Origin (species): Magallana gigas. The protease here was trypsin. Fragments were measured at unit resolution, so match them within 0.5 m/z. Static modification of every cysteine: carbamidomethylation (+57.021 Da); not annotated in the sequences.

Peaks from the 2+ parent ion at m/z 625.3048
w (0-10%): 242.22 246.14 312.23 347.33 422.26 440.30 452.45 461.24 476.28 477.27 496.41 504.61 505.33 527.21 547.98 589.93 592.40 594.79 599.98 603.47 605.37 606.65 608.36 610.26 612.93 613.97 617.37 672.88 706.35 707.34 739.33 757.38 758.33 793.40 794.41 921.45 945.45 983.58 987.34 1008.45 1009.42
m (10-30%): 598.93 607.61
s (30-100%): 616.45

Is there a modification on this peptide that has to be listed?
Nope.

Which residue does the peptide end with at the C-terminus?
Arginine (R).

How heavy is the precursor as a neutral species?
The expression (m/z − 1.00728) × 2 evaluates to 1248.595 Da.

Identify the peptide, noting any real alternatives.
QLSQSTEETAR [confident, 99%]

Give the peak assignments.
246.14 is y2 | 347.33 is y3 | 440.30 is b4-17 | 476.28 is y4 | 477.27 is y4 isotope | 527.21 is b5-17 | 605.37 is y5 | 616.45 is precursor-18^2+ | 706.35 is y6 | 707.34 is y6 isotope | 757.38 is b7-17 | 758.33 is b7-17 isotope | 793.40 is y7 | 794.41 is y7 isotope | 1008.45 is y9 | 1009.42 is y9 isotope

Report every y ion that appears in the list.
y2, y3, y4, y5, y6, y7 and y9.

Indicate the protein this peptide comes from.
Presenilin (CGI_10019579, K1PKB7), residues 355 to 365 (shared; other genes: 3).

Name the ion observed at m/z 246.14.
Peak m/z 246.14 -> y2: the last 2 residues (AR), charge 1+.